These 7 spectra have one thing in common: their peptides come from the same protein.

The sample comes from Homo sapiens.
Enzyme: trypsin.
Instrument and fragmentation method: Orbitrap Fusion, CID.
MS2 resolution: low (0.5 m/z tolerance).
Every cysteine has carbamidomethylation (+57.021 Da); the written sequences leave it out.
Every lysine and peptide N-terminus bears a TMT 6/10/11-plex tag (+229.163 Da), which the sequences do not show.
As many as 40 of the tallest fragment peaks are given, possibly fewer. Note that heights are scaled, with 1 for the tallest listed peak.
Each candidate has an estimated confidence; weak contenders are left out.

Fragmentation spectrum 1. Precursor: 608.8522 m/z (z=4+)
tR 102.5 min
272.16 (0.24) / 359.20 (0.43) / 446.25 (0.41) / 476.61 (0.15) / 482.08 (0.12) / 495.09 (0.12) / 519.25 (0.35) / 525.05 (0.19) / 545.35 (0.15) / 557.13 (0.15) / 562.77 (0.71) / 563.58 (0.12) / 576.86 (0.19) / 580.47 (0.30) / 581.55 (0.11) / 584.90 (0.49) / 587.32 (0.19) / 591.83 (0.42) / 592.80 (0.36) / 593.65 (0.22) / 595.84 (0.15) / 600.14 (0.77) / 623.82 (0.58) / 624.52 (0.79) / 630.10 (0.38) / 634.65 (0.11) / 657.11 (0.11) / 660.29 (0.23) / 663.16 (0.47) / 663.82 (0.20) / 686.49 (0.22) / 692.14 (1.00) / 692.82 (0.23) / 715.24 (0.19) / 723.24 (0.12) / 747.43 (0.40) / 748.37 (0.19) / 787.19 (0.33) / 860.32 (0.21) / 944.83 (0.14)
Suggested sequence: KAPPPPISPTQLSDVSSPR
Conf.: 0.99
Not ruled out: none found
Peaks accounted for: y2 = 272.16; y3 = 359.20; y4 = 446.25; y9++ = 495.09; y5 or y10++ = 545.35; b7++ = 580.47; b1 = 587.32; b8++ = 623.82; y6 = 660.29; b10++ = 723.24; y7 = 747.43; y7 13C = 748.37; b11++ = 787.19; y8 = 860.32; b14++ = 944.83

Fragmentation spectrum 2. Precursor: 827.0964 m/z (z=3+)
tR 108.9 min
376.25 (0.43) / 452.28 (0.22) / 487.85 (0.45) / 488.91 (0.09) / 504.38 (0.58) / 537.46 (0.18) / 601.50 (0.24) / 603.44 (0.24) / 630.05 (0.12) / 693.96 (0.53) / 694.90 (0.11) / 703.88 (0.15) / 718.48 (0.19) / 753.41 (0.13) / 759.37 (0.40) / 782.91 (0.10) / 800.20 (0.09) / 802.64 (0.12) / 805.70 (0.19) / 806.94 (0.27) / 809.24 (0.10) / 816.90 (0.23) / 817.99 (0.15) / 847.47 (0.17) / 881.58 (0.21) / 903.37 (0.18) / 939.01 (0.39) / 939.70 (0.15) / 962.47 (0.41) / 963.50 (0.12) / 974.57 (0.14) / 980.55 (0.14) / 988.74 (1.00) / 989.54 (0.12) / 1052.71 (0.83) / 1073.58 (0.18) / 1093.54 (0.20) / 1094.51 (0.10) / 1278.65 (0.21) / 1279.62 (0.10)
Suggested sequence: M[+15.9949]HLLYAVQGQMDEDVQK
Conf.: 0.99
Not ruled out: none found
Peaks accounted for: y1 = 376.25; b5++ = 452.28; b6++ = 487.85; y2 = 504.38; b7++ = 537.46; b8++ = 601.50; y3 = 603.44; b9++ = 630.05; b10++ = 693.96; y10++ = 703.88; y4 = 718.48; y11++ = 753.41; b11++ = 759.37; b12++ = 816.90; y5 = 847.47; b13++ = 881.58; b5 = 903.37; b14++ = 939.01; y6 = 962.47; y6 13C = 963.50; b6 = 974.57; b15++ = 988.74; b16++ = 1052.71; b7 = 1073.58; y7 = 1093.54; y7 13C = 1094.51; y9 = 1278.65; y9 13C = 1279.62

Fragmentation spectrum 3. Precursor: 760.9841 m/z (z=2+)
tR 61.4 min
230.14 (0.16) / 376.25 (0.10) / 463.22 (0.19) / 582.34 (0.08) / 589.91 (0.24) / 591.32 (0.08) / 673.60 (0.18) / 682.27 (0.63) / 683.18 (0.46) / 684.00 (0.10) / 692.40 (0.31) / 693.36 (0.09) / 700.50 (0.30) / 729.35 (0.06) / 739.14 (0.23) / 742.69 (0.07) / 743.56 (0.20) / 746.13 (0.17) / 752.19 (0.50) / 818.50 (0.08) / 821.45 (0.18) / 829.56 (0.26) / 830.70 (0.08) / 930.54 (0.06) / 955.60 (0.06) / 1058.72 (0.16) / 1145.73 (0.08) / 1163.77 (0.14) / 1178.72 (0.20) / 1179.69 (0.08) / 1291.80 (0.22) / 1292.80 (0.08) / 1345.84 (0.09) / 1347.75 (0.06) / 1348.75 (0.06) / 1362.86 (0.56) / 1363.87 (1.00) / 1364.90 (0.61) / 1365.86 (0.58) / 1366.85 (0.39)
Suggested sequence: LKETQSK
Conf.: 0.99
Not ruled out: none found
Peaks accounted for: y1 = 376.25; y2 = 463.22; y6++ = 589.91; y3 = 591.32; y4 = 692.40; y4 13C = 693.36; b2 = 700.50; precursor-H2O++ = 752.19; y5 = 821.45; b3 = 829.56; b3 13C = 830.70; b4 = 930.54; b5 = 1058.72; b6 = 1145.73; y6 = 1178.72; y6 13C = 1179.69

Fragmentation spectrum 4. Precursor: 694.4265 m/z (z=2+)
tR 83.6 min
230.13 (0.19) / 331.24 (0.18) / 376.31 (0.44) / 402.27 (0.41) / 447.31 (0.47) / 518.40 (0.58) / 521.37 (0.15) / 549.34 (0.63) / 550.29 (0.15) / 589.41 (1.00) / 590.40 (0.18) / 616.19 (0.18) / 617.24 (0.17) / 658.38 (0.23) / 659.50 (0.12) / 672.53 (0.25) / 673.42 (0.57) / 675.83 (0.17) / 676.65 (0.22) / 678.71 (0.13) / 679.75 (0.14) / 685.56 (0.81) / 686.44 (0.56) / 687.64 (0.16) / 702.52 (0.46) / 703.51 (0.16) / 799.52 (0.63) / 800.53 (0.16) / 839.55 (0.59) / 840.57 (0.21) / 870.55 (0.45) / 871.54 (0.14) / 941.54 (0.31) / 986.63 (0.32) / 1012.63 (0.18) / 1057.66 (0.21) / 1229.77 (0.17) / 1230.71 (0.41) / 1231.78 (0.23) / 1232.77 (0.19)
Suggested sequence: TAFHLAAAK
Conf.: 0.99
Not ruled out: none found
Peaks accounted for: b1 = 331.24; y1 = 376.31; b2 = 402.27; y2 = 447.31; y3 = 518.40; a3 = 521.37; b3 = 549.34; b3 13C = 550.29; y4 = 589.41; y4 13C = 590.40; a4 = 658.38; precursor-H2O++ = 685.56; y5 = 702.52; y5 13C = 703.51; b5 = 799.52; b5 13C = 800.53; y6 = 839.55; y6 13C = 840.57; b6 = 870.55; b6 13C = 871.54; b7 = 941.54; y7 = 986.63; b8 = 1012.63; y8 = 1057.66

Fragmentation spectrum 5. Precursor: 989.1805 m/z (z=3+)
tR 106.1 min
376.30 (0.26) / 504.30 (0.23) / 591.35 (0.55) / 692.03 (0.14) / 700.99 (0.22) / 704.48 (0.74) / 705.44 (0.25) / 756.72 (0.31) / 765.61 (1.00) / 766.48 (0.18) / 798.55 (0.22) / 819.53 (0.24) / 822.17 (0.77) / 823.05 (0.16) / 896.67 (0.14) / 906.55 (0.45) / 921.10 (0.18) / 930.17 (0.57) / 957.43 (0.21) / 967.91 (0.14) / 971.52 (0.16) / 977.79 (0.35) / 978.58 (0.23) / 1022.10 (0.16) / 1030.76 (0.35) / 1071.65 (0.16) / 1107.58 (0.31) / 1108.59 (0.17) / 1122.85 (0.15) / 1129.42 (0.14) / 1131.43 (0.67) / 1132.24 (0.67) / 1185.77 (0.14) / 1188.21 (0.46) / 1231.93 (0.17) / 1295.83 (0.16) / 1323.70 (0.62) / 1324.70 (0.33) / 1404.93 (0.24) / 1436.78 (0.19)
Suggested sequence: RAELVCLNNTEISENSSDLSQK
Conf.: 0.99
Not ruled out: none found
Peaks accounted for: y1 = 376.30; y2 = 504.30; y3 = 591.35; b10++ = 700.99; y4 = 704.48; y4 13C = 705.44; b11++ = 765.61; b5 = 798.55; y5 = 819.53; b12++ = 822.17; y6 = 906.55; b14-H2O++ = 921.10; b14++ = 930.17; b16++ = 1030.76; b7 = 1071.65; y8 = 1107.58; y8 13C = 1108.59; b18-H2O++ = 1122.85; b18++ = 1131.43; b8 = 1185.77; b19++ = 1188.21; b20++ = 1231.93; b21++ = 1295.83; y10 = 1323.70; y10 13C = 1324.70; y11 = 1436.78

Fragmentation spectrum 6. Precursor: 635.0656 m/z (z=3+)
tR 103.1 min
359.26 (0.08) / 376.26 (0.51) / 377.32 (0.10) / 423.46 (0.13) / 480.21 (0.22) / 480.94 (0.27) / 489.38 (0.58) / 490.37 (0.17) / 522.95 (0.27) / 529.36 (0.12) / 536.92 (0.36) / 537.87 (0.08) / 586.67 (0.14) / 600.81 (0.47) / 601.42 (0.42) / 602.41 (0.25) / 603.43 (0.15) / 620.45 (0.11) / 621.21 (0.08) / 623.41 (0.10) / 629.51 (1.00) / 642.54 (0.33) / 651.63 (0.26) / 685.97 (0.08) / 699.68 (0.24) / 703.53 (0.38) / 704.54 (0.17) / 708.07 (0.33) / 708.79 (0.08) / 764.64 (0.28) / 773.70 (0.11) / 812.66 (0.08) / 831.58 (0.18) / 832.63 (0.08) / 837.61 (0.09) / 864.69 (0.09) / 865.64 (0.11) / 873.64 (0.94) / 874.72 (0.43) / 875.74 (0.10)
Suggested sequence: EKENIQTLLK
Conf.: 0.99
Not ruled out: none found
Peaks accounted for: y1 = 376.26; y1 13C = 377.32; b3++ = 423.46; b4++ = 480.21; y2 = 489.38; y2 13C = 490.37; b5++ = 536.92; b6++ = 600.81; y3 = 602.41; b7-H2O++ = 642.54; b7++ = 651.63; y4 = 703.53; y4 13C = 704.54; b8++ = 708.07; b9++ = 764.64; y5 = 831.58; y5 13C = 832.63

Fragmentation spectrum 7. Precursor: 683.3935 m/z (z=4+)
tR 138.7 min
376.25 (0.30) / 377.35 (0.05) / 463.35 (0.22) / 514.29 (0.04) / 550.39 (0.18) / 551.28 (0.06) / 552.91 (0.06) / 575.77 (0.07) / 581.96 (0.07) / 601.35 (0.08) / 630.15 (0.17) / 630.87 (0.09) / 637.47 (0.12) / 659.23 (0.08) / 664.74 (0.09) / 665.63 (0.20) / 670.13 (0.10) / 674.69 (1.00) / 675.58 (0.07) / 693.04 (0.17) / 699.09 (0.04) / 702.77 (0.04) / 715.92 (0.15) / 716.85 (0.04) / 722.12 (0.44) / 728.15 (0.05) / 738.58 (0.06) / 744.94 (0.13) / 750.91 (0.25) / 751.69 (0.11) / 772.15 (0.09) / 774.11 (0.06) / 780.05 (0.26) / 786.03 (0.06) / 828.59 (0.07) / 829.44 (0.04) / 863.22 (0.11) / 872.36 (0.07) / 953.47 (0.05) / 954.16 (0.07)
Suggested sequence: LKEALNSLSQLSYSTSSSK
Conf.: 0.99
Not ruled out: none found
Peaks accounted for: y1 = 376.25; y1 13C = 377.35; y2 = 463.35; y3 = 550.39; y3 13C = 551.28; y4 = 637.47; y10++ = 659.23; b8++ = 664.74; y5 = 738.58; b10++ = 772.15; b11++ = 828.59; b12-H2O++ = 863.22; b12++ = 872.36

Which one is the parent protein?
Ankycorbin (RAI14, Q9P0K7).

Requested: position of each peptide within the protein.
TAFHLAAAK (55-63), KAPPPPISPTQLSDVSSPR (274-292), RAELVCLNNTEISENSSDLSQK (463-484), LKETQSK (485-491), EKENIQTLLK (834-843), LKEALNSLSQLSYSTSSSK (894-912), MHLLYAVQGQMDEDVQK (948-964).

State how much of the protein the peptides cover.
The peptides cover 103 of the 980 residues, i.e. 11%.